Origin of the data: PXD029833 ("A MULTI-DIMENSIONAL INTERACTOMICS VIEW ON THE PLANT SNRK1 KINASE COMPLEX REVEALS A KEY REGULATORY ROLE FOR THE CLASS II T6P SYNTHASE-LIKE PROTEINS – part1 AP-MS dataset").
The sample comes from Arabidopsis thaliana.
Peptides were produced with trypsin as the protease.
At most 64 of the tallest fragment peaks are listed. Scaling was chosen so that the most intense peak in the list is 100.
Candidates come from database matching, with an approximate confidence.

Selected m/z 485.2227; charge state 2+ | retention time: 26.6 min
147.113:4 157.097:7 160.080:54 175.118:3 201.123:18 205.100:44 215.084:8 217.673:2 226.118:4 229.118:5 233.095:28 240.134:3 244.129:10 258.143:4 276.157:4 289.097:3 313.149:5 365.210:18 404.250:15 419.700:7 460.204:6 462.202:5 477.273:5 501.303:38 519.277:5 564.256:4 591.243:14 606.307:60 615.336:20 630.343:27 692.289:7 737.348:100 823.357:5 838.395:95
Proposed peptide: MTMSDKEK
Match confidence: 99%
Precursor mass error: +0.1 ppm
Share of listed intensity explained: 62%
Measured neutral mass: 968.431 Da
Peptide ends: one end was not made by the enzyme
Matched peaks:
147.113 → y1
276.157 → y2
404.250 → y3
519.277 → y4
606.307 → y5
737.348 → y6
838.395 → y7
419.700 → y7++
233.095 → b2
258.143 → y2-H2O
215.084 → b2-H2O
205.100 → a2
244.129 → int. DK
460.204 → int. SDKE
462.202 → int. MSDK